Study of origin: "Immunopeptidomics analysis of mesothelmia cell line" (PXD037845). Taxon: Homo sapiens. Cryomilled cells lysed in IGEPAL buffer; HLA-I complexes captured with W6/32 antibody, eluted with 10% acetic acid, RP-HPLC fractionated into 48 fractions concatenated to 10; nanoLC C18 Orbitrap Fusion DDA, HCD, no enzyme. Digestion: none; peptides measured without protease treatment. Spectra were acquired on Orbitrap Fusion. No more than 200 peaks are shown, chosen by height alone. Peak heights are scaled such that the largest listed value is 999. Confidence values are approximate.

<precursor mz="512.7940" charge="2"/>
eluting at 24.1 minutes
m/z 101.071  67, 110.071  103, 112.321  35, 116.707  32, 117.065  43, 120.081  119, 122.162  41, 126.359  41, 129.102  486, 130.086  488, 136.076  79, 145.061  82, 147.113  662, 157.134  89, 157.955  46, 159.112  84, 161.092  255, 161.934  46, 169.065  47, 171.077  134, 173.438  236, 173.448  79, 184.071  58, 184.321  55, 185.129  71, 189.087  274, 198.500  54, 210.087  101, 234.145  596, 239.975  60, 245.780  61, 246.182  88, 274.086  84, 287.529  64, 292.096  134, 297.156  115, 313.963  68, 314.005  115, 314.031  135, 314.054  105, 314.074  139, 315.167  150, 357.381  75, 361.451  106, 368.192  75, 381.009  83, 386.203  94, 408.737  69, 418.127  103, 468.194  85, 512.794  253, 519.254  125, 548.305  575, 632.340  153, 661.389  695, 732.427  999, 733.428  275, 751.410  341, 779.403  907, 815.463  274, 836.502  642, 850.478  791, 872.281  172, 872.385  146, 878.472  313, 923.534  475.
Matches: {"TSSSRIFVK": "very strong, 99%"}
Modified residues: none
Calculated mass: 1023.5713 Da
Intensity explained: 48%
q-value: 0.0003
Protein: Pre-mRNA-splicing factor CWC22 homolog (CWC22, Q9HCG8)
Protein's organism: Homo sapiens
Neutral mass: 1023.573 Da
Stretches of unproven order: S3-R5
Assigned peaks:
120.08,imm(F)
129.10,y1-H2O
130.09,y1-NH3
147.11,y1
161.09,a2
171.08,b2-H2O
189.09,b2
246.18,y2
512.79,precursor++
519.25,b5
632.34,b6
751.41,a7
779.40,b7
836.50,y7
850.48,a8
878.47,b8
923.53,y8